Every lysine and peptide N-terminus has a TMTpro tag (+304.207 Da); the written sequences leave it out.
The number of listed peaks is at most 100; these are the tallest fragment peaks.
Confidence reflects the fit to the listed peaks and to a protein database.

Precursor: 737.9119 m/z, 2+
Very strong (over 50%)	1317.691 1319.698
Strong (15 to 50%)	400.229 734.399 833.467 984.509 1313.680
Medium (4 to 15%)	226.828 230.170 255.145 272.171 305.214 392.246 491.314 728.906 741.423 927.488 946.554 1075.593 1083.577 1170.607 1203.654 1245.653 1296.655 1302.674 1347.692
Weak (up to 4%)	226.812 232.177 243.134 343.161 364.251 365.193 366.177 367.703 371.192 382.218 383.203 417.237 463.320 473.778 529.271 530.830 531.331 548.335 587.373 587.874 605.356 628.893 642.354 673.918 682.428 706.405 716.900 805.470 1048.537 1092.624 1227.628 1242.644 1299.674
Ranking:
* SVGGEVIEQPR (confidence 99%)
Modifications: only the fixed ones | Molecular formula: C57[13C]7H108N16[15N]2O21 | Calculated mass: 1473.8112 Da | Matched intensity: 40% | Cleavages seen: 9 of 10 | Observed mass: 1473.809 Da | Residues the ladder does not order: P10-R11
Labelled peaks: b5 (734.40) | y3 (400.23) | b6 (833.47) | y9 (984.51) | b1 (392.25) | y10 (1083.58) | y2-NH3 (255.15) | b8 (1075.59) | y2 (272.17) | y6 (741.42) | b7 (946.55) | b9 (1203.65) | b2 (491.31) | p-H2O++ (728.91) | y8 (927.49) | tag ion (305.21) | y4 (529.27) | y5 (642.35) | b4 (605.36) | a5 (706.41) | a6 (805.47) | a2 (463.32) | b3 (548.34) | y3-NH3 (383.20) | VGGE internal (343.16) | a1 (364.25) | y3-H2O (382.22) | IEQ internal (371.19)

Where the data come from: The enzyme used for digestion was trypsin. Run on Orbitrap Fusion Lumos.